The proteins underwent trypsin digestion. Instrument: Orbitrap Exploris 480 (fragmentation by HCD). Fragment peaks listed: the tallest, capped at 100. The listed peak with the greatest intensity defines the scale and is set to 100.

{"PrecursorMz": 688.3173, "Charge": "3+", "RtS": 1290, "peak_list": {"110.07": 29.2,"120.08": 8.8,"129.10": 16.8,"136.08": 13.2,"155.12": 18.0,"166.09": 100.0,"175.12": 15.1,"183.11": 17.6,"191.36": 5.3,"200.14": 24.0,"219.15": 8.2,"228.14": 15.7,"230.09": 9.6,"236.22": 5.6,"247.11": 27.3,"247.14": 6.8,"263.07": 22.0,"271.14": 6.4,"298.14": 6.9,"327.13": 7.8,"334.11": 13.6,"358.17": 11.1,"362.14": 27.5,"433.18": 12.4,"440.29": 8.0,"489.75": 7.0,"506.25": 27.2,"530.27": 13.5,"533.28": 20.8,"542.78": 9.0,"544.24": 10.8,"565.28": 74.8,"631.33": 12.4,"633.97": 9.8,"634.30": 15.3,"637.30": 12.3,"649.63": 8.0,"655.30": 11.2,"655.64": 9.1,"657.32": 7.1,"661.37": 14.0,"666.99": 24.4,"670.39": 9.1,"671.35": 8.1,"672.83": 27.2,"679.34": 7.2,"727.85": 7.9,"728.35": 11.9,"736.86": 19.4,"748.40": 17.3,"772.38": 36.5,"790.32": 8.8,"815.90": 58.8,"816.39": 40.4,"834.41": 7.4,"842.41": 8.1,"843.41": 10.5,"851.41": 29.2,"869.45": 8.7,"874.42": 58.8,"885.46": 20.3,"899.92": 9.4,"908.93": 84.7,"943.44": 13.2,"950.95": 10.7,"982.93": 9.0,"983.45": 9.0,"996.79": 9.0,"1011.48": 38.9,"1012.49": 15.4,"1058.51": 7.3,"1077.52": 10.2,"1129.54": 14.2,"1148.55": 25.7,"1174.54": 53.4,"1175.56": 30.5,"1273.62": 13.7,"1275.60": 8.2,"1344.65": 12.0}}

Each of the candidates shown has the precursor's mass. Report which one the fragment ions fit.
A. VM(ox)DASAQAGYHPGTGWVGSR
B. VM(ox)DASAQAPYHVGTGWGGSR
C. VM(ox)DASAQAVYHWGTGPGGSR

C fits best. Matched b and y ions per candidate: 13 for A, 13 for B and 19 for C.

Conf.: 0.90
Peak annotations: 110.07 is imm H | 136.08 is imm Y | 175.12 is y1 | 183.11 is b2-CH4SO | 247.11 is b2 | 263.07 is internal M(ox)D | 271.14 is internal AQA | 298.14 is b3-CH4SO | 334.11 is internal M(ox)DA | 358.17 is internal ASAQ | 362.14 is b3 | 433.18 is b4 | 506.25 is y10^2+ | 530.27 is y6 | 631.33 is y7 | 637.30 is y12^2+ | 655.30 is y19^3+ | 666.99 is precursor-CH4SO^3+ | 672.83 is y13^2+ | 727.85 is y14-H2O^2+ | 728.35 is y14-NH3^2+ | 736.86 is y14^2+ | 772.38 is y15^2+ | 815.90 is y16^2+ | 842.41 is y17-H2O^2+ | 851.41 is y17^2+ | 874.42 is y9 | 899.92 is y18-H2O^2+ | 908.93 is y18^2+ | 1011.48 is y10 | 1174.54 is y11 | 1273.62 is y12 | 1344.65 is y13